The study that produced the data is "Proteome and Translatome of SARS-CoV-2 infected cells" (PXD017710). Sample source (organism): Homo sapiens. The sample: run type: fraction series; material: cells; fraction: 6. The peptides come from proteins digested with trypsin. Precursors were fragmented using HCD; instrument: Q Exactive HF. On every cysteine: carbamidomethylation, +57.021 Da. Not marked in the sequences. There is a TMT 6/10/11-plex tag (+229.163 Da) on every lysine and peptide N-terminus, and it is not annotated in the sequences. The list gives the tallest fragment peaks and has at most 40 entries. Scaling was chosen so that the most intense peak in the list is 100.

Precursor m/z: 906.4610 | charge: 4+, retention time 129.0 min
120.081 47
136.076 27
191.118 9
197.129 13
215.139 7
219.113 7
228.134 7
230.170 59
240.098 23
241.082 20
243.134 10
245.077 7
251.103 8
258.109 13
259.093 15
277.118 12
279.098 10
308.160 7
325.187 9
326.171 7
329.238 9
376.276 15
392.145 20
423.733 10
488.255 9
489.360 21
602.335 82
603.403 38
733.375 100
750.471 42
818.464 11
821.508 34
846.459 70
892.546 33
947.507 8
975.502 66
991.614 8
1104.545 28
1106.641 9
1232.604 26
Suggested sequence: VGTDMLEEQITAFEDYVQSMDVAAFNKI
Reliability: 99%
Modifications: only the fixed ones
Chemical formula: C155[13C]8H254N34[15N]2O52S2
Monoisotopic mass: 3621.7988 Da
Precursor mass error: +4.4 ppm
Share of listed intensity explained: 94%
Cleavages seen: 14 of 27
Source protein: Elongation factor 1-beta (EEF1B2, P24534)
Species: Homo sapiens
Marked peaks: 120.081 -> immonium F; 136.076 -> immonium Y; 191.118 -> int(AF-CO); 197.129 -> int(IT-H2O); 215.139 -> int(IT); 219.113 -> int(AF); 228.134 -> int(VQ); 230.170 -> tag ion; 240.098 -> int(EQ-H2O); 241.082 -> int(EE-H2O); 243.134 -> int(LE); 245.077 -> int(ED); 251.103 -> int(DY-CO); 258.109 -> int(EQ); 259.093 -> int(EE); 277.118 -> int(FE); 279.098 -> int(DY); 329.238 -> b1; 392.145 -> int(FED); 489.360 -> y2; 602.335 -> b4; 603.403 -> y3; 733.375 -> b5; 750.471 -> y4; 818.464 -> a6; 821.508 -> y5; 846.459 -> b6; 892.546 -> y6; 947.507 -> a7; 975.502 -> b7; 991.614 -> y7; 1104.545 -> b8; 1106.641 -> y8; 1232.604 -> b9